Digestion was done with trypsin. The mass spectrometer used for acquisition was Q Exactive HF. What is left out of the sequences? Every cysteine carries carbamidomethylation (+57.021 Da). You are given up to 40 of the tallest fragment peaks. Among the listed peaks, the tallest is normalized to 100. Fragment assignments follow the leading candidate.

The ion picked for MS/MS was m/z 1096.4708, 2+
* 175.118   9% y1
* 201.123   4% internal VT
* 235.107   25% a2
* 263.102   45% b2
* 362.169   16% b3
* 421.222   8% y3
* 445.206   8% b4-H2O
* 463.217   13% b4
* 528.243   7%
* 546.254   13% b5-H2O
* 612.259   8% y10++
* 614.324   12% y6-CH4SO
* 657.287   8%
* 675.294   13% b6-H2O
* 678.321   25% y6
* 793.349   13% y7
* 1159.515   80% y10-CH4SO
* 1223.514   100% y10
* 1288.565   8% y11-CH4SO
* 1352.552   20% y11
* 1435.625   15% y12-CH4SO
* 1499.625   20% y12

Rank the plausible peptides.
DFVTTEFEPM[Oxidation]WDAADVM[Oxidation]R
Assignment confidence: 0.98
Runners-up: none

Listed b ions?
b2, b3 and b4.

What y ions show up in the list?
y1, y3, y6, y7, y10, y11 and y12.